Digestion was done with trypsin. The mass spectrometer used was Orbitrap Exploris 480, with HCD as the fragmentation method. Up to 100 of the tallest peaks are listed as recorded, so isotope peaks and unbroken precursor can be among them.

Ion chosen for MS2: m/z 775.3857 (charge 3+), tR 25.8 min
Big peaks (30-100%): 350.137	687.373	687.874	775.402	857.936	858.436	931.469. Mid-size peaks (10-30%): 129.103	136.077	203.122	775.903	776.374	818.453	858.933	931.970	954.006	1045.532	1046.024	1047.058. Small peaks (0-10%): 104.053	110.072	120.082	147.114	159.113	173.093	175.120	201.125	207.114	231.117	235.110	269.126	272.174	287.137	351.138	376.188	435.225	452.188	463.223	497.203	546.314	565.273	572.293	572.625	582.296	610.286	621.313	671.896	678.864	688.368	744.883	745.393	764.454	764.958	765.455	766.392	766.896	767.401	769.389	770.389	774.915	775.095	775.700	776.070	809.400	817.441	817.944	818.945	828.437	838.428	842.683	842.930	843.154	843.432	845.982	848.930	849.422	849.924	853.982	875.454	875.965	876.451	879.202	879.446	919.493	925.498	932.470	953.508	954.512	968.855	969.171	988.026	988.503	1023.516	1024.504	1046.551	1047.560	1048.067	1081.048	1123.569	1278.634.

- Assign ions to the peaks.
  {"175.120": "y1 +R", "546.314": "y5", "687.373": "y12++", "744.883": "y13++ +D", "809.400": "y14++ +E", "857.936": "y15++ +P", "931.469": "y16++ +F", "988.026": "y17++ +L", "1045.532": "y18++ +D", "1081.048": "y19++ +A", "235.110": "b2 +YA", "350.137": "b3 +D", "463.223": "b4 +L", "610.286": "b5 +F", "678.864": "y12-NH3++", "848.930": "y15-H2O++", "849.422": "y15-NH3++", "207.114": "a2", "435.225": "a4", "582.296": "a5", "769.389": "parent-H2O+++", "376.188": "internal-DLF", "104.053": "imm. M", "120.082": "imm. F", "136.077": "imm. Y", "351.138": "b3 isotope", "687.874": "y12++ isotope", "849.924": "y15-NH3++ isotope", "858.436": "y15++ isotope", "858.933": "y15++ 2nd isotope", "931.970": "y16++ isotope", "932.470": "y16++ 2nd isotope"}

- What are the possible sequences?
  * YADLFPEDPMKEVKDAGSRR (99%)